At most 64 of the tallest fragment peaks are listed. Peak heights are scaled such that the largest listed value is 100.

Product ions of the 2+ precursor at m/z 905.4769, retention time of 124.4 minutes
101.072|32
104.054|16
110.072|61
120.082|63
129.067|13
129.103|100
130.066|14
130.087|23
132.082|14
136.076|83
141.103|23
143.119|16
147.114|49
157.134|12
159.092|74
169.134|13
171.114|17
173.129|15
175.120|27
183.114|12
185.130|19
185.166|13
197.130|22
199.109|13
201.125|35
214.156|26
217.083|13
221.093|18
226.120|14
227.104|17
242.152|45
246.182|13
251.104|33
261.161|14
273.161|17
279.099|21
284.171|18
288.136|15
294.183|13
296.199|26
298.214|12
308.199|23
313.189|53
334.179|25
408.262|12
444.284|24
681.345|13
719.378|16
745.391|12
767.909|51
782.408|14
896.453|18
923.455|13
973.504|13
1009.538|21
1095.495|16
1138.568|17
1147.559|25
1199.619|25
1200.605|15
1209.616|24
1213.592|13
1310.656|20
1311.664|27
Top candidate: LSIWTAELNTQTSAFK
How sure: almost certain
PTMs: none; Formula: C82H128N20O26; Explained intensity: 36%; Bonds covered: 8 of 15; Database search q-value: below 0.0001; Source protein: MICOS complex subunit (CAALFM_C111760CA, A0A1D8PF88); Position in protein: 66-81; Residues whose order the peaks leave open: L1-S2, I3-W4, A6-E7, T10-A14
Peak labels:
101.072: imm. Q
120.082: imm. F
129.103: y1-H2O
130.087: y1-NH3
147.114: y1
159.092: imm. W
173.129: a2
183.114: b2-H2O
201.125: b2
294.183: y2
296.199: b3-H2O
782.408: y7
896.453: y8
1009.538: y9
1209.616: y11
1310.656: y12
1311.664: y12 isotope

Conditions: The specimen is from Candida albicans. Conditions of this sample: material: isolated mitochondria; extract: FASP trypsin digest. Proteins were subjected to digestion with trypsin. The peptide ions were fragmented by HCD; the mass spectrometer was LTQ Orbitrap Elite.